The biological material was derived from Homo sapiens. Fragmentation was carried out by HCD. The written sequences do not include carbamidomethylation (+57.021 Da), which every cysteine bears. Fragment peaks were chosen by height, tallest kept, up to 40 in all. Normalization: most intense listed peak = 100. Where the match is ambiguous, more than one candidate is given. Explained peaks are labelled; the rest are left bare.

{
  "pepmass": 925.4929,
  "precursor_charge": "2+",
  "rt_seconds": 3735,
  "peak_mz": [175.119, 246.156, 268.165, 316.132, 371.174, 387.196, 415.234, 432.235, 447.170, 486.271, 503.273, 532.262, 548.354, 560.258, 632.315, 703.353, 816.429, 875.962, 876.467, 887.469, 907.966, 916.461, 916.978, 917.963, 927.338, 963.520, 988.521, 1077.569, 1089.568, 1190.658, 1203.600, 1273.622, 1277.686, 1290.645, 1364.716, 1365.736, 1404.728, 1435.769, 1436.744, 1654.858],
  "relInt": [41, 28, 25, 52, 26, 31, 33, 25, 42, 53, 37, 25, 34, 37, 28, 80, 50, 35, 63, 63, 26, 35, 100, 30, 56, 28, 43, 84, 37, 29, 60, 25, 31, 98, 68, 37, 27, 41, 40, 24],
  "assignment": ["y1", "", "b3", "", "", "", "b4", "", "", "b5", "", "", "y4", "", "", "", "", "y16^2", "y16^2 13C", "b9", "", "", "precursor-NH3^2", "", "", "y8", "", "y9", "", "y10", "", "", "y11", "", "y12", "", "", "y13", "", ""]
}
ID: VPAFASSLNSNDVFLLR
Chance of being right: 99%
PTMs: none | Calculated mass: 1848.9734 Da | Precursor mass error: -1.2 ppm | Organism: Homo sapiens | Order not shown by the fragments: P2-A3, S10-V13, F14-L16